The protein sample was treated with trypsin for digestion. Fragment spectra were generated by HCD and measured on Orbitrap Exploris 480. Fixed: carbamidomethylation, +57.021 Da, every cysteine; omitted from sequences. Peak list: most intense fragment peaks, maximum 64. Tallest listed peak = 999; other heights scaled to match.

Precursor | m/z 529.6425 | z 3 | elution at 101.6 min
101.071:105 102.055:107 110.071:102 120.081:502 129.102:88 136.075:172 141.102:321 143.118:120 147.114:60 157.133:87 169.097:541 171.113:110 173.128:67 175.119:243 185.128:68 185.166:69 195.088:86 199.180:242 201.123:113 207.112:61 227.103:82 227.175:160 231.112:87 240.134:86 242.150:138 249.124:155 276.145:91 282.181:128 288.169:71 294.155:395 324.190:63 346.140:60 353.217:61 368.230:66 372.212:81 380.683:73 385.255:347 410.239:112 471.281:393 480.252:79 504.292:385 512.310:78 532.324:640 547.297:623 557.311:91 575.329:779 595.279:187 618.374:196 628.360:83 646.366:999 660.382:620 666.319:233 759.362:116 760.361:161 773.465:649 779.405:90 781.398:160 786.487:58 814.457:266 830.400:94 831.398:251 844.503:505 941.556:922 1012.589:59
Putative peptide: HGVPLAAPALQFPLR [confident, 99%]
Modifications: none | Formula: C75H119N21O17 | Calculated monoisotopic mass: 1585.9093 Da | Mass error: -2.3 ppm | Cleavages seen: 11 of 14 | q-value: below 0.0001 | Residues whose order the peaks leave open: H1-G2, P4-L5, P13-L14
Explained peaks: Q immonium at 101.071; H immonium at 110.071; F immonium at 120.081; internal AP-28 at 141.102; internal LA-28 at 157.133; internal AP at 169.097; y1 at 175.119; internal LA at 185.128; b2 at 195.088; internal AAP at 240.134; internal LQ at 242.150; b3-18 at 276.145; internal PLA at 282.181; b6(2+) at 288.169; b3 at 294.155; internal PLAA at 353.217; y3-17 at 368.230; b8(2+) at 372.212; y3 at 385.255; internal PALQ at 410.239; y8(2+) at 471.281; b5 at 504.292; y4 at 532.324; internal PALQF at 557.311; b6 at 575.329; a7 at 618.374; b7-18 at 628.360; b7 at 646.366; y5 at 660.382; y6 at 773.465; b9 at 814.457; y7 at 844.503; y8 at 941.556; y9 at 1012.589
Likely interfering peptide: EVLAVAPEIADAAYR (3+, m/z 529.95): y4 at 480.252; b5 at 512.310; y5 at 595.279; y6 at 666.319; y7 at 779.405